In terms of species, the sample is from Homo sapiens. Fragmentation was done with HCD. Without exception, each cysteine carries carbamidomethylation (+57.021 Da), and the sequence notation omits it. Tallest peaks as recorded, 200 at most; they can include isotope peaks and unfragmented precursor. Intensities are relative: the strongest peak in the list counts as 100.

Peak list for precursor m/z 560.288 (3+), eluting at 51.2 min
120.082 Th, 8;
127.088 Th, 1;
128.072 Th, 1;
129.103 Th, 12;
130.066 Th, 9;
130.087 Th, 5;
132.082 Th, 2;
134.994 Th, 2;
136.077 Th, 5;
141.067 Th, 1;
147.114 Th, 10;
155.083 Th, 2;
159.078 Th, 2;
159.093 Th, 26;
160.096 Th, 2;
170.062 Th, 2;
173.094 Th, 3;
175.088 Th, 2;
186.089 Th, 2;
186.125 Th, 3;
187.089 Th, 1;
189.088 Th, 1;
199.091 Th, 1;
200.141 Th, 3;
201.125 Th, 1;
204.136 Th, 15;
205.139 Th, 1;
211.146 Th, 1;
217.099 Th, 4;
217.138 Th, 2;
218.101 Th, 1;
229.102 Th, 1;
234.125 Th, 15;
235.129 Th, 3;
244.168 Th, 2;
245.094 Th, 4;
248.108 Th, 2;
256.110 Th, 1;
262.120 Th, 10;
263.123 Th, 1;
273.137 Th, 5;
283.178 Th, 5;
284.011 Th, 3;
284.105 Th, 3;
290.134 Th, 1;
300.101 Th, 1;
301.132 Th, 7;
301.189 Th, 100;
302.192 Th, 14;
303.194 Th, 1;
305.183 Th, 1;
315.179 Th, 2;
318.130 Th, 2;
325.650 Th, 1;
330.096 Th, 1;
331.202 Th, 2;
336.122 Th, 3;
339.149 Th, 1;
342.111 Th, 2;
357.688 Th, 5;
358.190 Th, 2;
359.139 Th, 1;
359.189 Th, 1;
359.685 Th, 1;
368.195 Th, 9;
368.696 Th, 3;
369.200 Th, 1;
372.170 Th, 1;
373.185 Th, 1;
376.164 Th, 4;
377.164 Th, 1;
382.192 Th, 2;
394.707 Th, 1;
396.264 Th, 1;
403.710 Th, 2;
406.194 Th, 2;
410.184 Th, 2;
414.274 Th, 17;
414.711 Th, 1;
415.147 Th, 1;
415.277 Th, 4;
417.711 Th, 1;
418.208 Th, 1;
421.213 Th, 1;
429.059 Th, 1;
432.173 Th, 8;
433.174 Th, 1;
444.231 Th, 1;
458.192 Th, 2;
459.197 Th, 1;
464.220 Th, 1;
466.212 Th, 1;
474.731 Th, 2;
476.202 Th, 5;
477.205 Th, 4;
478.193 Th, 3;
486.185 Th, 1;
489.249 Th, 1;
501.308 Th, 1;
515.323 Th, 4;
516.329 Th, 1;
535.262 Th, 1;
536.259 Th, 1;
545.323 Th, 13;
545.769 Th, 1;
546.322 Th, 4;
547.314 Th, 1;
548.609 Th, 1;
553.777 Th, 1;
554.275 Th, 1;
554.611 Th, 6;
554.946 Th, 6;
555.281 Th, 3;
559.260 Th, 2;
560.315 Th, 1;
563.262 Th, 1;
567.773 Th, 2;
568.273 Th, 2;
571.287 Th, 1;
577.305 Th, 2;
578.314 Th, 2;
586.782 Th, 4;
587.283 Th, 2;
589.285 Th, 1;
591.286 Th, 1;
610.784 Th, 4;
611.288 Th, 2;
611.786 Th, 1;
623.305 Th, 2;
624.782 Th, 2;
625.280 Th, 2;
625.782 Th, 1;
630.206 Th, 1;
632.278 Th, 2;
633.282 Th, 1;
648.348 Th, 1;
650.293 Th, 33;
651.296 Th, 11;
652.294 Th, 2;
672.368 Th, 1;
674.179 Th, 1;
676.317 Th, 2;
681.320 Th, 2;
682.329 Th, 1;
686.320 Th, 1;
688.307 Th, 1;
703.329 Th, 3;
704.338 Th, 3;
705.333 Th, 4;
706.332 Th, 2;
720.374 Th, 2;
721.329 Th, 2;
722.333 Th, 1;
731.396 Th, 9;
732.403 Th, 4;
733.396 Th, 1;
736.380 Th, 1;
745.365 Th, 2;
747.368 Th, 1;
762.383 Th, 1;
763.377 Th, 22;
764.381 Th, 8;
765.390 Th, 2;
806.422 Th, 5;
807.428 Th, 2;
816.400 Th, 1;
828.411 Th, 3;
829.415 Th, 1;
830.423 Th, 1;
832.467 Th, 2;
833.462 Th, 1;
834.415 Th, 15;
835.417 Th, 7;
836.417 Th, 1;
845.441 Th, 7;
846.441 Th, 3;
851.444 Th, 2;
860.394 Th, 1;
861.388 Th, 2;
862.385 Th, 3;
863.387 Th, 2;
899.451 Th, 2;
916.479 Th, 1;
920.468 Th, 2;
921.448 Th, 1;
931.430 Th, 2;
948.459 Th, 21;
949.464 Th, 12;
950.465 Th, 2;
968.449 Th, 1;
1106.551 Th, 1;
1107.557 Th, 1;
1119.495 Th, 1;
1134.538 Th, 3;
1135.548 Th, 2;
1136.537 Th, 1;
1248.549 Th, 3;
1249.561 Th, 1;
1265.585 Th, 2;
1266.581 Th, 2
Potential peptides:
1. VSKYGDLANWMIPGK (confidence 90%)
Mods: none
Intensity explained: 39%
Order not shown by the fragments: V1-L7, W10-M11
Ions assigned:
147.114  y1
204.136  y2
301.189  y3
414.274  y4
731.396  y6
845.441  y7
916.479  y8
129.103  y1-H2O
130.087  y1-NH3
186.125  y2-H2O
283.178  y3-H2O
396.264  y4-H2O
357.688  y6-NH3++
828.411  y7-NH3
414.711  y7-NH3++
899.451  y8-NH3
127.088  int PG-CO
155.083  int PG
186.089  int AN
211.146  int IP
273.137  int NW-CO
290.134  int WM-CO
301.132  int NW
318.130  int WM
336.122  int YGD
372.170  int ANW
432.173  int NWM
464.220  int KYGD
136.077  imm. Y
159.093  imm. W
160.096  imm. W isotope
205.139  y2 isotope
302.192  y3 isotope
303.194  y3 2nd isotope
358.190  y6-NH3++ isotope
415.277  y4 isotope
433.174  int NWM isotope
732.403  y6 isotope
829.415  y7-NH3 isotope
830.423  y7-NH3 2nd isotope
846.441  y7 isotope